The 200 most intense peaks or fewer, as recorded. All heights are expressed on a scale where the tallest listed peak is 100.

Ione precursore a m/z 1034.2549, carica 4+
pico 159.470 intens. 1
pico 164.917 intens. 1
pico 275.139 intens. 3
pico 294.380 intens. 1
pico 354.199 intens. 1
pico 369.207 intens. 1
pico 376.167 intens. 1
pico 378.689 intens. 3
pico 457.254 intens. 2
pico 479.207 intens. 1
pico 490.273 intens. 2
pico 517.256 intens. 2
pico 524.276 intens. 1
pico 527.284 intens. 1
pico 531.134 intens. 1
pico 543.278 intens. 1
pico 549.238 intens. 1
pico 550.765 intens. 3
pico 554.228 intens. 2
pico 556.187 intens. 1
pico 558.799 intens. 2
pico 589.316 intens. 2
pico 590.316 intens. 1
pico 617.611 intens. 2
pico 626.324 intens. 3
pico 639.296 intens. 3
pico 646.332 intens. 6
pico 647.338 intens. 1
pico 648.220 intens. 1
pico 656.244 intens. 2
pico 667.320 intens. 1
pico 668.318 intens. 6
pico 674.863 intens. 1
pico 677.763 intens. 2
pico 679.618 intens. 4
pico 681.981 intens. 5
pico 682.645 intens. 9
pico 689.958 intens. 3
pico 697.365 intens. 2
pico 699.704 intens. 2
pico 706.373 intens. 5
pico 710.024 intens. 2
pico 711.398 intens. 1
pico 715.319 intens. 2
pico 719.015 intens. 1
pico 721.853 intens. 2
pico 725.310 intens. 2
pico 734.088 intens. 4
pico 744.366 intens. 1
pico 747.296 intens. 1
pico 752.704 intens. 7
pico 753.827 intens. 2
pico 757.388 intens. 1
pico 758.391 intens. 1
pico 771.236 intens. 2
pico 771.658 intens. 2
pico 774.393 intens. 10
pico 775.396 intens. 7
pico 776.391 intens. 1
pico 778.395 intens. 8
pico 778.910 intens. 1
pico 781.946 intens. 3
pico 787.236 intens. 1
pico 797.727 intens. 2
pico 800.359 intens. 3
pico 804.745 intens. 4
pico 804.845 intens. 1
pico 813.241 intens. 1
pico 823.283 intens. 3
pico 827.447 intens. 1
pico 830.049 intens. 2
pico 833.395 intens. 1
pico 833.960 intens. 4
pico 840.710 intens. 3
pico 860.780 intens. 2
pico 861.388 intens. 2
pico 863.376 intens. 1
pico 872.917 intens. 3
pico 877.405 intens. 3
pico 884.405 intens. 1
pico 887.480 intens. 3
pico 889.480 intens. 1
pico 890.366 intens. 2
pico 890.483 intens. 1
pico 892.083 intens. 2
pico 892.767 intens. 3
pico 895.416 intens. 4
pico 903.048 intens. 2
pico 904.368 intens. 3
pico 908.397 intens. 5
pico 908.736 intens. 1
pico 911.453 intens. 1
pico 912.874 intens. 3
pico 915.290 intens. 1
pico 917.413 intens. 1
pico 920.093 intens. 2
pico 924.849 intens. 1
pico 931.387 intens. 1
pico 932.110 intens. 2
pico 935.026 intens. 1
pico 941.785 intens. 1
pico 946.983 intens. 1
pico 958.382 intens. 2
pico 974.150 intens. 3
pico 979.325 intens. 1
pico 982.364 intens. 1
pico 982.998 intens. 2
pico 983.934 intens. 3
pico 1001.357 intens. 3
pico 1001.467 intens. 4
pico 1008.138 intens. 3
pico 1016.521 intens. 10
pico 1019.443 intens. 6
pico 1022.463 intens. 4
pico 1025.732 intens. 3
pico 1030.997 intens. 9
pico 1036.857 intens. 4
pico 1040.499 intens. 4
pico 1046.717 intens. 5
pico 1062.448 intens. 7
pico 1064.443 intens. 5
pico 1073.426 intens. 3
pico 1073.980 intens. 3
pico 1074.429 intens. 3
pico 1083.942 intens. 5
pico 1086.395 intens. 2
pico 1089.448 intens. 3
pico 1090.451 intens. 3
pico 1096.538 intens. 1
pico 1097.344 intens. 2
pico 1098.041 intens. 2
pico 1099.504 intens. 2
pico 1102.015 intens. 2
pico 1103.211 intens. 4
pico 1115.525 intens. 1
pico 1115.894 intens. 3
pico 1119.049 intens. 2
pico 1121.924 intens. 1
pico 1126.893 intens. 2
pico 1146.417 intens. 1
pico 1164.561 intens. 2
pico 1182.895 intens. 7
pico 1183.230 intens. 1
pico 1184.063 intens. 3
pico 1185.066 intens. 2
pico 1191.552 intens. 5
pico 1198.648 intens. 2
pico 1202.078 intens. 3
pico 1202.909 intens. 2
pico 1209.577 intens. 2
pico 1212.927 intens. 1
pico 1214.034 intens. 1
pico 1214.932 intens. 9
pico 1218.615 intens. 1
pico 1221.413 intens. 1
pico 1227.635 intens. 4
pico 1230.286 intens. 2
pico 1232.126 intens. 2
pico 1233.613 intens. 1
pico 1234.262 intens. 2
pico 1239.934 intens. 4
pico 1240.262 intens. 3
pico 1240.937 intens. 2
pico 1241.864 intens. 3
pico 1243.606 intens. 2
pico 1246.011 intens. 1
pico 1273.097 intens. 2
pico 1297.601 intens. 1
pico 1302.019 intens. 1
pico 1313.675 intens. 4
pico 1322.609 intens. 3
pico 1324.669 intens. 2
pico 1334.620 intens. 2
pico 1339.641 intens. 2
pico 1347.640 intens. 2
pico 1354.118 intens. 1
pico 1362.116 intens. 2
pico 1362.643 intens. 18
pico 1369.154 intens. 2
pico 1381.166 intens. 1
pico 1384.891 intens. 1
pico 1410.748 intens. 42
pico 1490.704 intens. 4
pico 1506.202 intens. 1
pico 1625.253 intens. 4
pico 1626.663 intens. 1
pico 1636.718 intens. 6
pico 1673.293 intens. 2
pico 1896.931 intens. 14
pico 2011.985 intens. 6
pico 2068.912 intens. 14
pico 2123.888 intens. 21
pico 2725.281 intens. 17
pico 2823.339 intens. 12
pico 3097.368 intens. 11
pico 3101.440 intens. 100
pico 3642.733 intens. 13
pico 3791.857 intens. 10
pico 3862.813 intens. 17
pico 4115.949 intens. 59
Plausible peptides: {"[Acetyl]-AETPGTGAAFGGRRALPPNTSNAEENDPPTVELQGGLM[Oxidation]PR": "probable, 90%"}
Molecular formula: C174H277N53O62S
Theoretical neutral mass: 4132.9872 Da
Error: +0.8 ppm
Protein match: Coagulation factor XIII A chain (F13A1, A0A8D0SF31)
Protein's organism: Sus scrofa
Precursor neutral mass: 4132.990 Da
Assignments: 589.316: y5 | 646.332: y6 | 774.393: y7 | 887.480: y8 | 1016.521: y9 | 1313.675: y12 | 1410.748: y13 | 1212.927: y35^3 | 721.853: b15^2 | 778.395: b16^2 | 982.998: b20^2 | 1119.049: b23^2 | 1362.643: b27^2 | 3862.813: b38 | 757.388: y7-NH3 | 1198.648: y11-H2O | 697.365: y13-NH3^2 | 1184.063: y22-H2O^2 | 1354.118: b27-NH3^2 | 3101.440: b31-NH3 | 524.276: int PPTVE | 590.316: y5 isotope | 647.338: y6 isotope | 758.391: y7-NH3 isotope | 775.396: y7 isotope | 776.391: y7 2nd isotope | 778.910: b16^2 isotope

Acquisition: This one is from Sus scrofa domesticus. Blinded re-analysis of 12 day-1 wound fluid samples from minipig partial thickness wounds that were infected with Staphylococcus aureus, Pseudomonas aeruginosa, or left uninfected (4 per group), to test whether the peptide extraction and LC-MS/MS peptidomics workflow is reproducible. Sample order was randomized and the key kept secret. Conditions of this sample: material: wound fluid from dressing; time: 24 hours post infection (day 1); extract: endogenous peptides (30 kDa filtrate). The peptides come from proteins digested with trypsin. The instrument in this experiment was timsTOF HT.